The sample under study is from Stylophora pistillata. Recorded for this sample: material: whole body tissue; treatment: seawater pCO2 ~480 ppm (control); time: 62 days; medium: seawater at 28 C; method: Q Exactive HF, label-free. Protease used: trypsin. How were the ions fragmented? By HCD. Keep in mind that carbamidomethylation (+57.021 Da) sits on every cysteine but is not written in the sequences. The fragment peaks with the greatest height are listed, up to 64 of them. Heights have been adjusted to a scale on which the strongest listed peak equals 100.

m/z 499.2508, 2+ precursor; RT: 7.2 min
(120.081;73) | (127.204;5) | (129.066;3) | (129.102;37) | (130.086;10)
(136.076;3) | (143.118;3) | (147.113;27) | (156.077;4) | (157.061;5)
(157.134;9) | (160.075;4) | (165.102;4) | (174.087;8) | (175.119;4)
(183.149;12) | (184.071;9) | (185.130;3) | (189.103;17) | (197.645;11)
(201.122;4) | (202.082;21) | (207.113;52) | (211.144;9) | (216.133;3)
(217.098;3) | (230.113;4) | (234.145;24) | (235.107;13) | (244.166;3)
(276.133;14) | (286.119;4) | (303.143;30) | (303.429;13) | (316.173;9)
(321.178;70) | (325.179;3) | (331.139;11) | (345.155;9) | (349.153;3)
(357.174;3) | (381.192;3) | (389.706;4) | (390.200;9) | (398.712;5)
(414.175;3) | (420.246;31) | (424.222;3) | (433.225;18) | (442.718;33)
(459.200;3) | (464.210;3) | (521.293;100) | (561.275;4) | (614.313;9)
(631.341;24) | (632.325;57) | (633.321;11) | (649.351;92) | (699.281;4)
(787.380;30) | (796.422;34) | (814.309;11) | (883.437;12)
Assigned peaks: {"y(1) +K": 147.113, "y(2) +S": 234.145, "y(3) +S": 321.178, "y(4) +V": 420.246, "y(5) +T": 521.293, "y(6) +Q": 649.351, "y(6)^2": 325.179, "y(7) +F": 796.422, "y(7)^2": 398.712, "b(3) +GGS": 202.082, "b(4) +F": 349.153, "y(1)-H2O": 129.102, "y(1)-NH3": 130.086, "y(2)-H2O": 216.133, "y(6)-H2O": 631.341, "y(6)-NH3": 632.325, "y(6)-H2O^2": 316.173, "y(7)-H2O^2": 389.706, "y(7)-NH3^2": 390.200, "y(8)-H2O^2": 433.225, "b(3)-H2O": 184.071, "b(4)-H2O": 331.139, "b(5)-H2O": 459.200, "a(3)": 174.087, "int. TV": 201.122, "int. SF-CO": 207.113, "int. SF-H2O": 217.098, "int. QT": 230.113, "int. SF": 235.107, "int. FQ": 276.133, "immonium F": 120.081}
Assignment: GGSFQTVSSK
Estimated probability: 0.99
Alternative assignments: none
PTMs: none | Molecular formula: C42H68N12O16 | Calculated monoisotopic mass: 996.4876 Da | Mass error: -0.6 ppm | Bond coverage: 7 of 9 | Protein match: Myosin heavy chain, striated muscle (AWC38_SpisGene5058, A0A2B4SM05) | Organism: Stylophora pistillata | Residues the ladder does not order: G1-S3